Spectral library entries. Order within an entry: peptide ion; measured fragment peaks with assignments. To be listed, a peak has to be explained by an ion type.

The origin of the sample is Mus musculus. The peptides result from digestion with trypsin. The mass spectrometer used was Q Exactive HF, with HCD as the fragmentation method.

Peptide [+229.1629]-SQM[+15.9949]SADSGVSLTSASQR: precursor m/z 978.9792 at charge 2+
158.092	12	y1-NH3
159.077	5	int SA
175.119	45	y1
216.098	16	int SQ
230.170	100	intact tag
244.130	4	int SGV
286.151	12	y2-NH3
289.207	35	a1
303.178	6	y2
317.202	46	b1
331.161	4	int SGVS
373.183	10	y3-NH3
390.209	5	y3
417.266	47	a2
427.250	11	b2-H2O
445.260	41	b2
461.247	11	y4
528.298	14	b3-CH4SO
548.279	20	y5
592.298	5	b3
615.330	12	b4-CH4SO
632.299	4	y6-NH3
649.326	12	y6
686.366	4	b5-CH4SO
762.409	6	y7
801.394	50	b6-CH4SO
849.441	17	y8
865.392	5	b6
888.430	5	b7-CH4SO
945.451	19	b8-CH4SO
946.981	37	precursor-CH4SO^2
1005.529	11	y10
1044.517	14	b9-CH4SO
1074.552	12	y11-H2O
1092.564	82	y11
1207.590	6	y12
1278.627	18	y13
1365.656	13	y14
1448.699	12	y15-CH4SO
ID confidence: almost certain, 99%

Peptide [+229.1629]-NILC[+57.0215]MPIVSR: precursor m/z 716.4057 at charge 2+
133.043	15	imm. C(cam)
157.109	4	y1-H2O
158.093	18	y1-NH3
175.119	59	y1
183.149	31	int PI-CO
187.108	3	int VS
211.144	36	int PI
230.170	100	intact tag
245.125	21	y2-NH3
262.151	14	y2
264.083	5	int C[+57.0215]M-CO
274.122	6	int LC[+57.0215]
292.079	5	int C[+57.0215]M
310.213	14	int PIV
316.218	22	a1
342.184	11	int MPI
344.194	7	y3-NH3
344.213	89	b1
361.219	5	y3
387.206	6	int ILC[+57.0215]
429.302	33	a2
457.297	39	b2
502.214	5	int LC[+57.0215]MP
554.330	16	y5-NH3
570.381	58	b3
571.356	17	y5
702.393	4	y6
730.413	67	b4
833.456	10	a5
861.453	42	b5
862.424	11	y7
975.510	25	y8
ID confidence: almost certain, 99%

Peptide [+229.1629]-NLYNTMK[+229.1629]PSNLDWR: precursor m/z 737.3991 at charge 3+
136.076	3	imm. Y
157.108	2	y1-H2O
158.093	3	y1-NH3
159.092	19	imm. W
175.119	29	y1
230.170	57	intact tag
299.135	2	int PSN
316.218	3	a1
344.171	6	y2-NH3
344.213	19	b1
361.198	100	y2
429.302	3	a2
457.296	10	b2
527.246	3	int PSNLD
620.360	11	b3
704.394	2	int NTMK[+229.1629]
734.403	9	b4
835.452	7	b5
887.438	5	y7
966.491	3	b6
ID confidence: almost certain, 99%

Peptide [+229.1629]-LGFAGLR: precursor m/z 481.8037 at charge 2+
120.081	22	imm. F
143.118	17	int GL-CO
157.108	6	y1-H2O
158.092	48	y1-NH3
171.113	9	int GL
175.119	92	y1
177.102	11	int GF-CO
205.097	6	int GF
230.170	100	intact tag
242.150	4	int AGL
271.176	15	y2-NH3
276.134	9	int GFA
288.203	5	y2
315.259	23	a1
328.198	16	y3-NH3
333.156	11	int GFAG
343.254	19	b1
345.224	6	y3
399.235	13	y4-NH3
400.276	28	b2
416.261	7	y4
519.349	23	a3
547.344	62	b3
563.330	4	y5
590.386	9	a4
603.324	6	y6-NH3
618.381	35	b4
620.352	27	y6
647.408	4	a5
675.403	61	b5
ID confidence: almost certain, 99%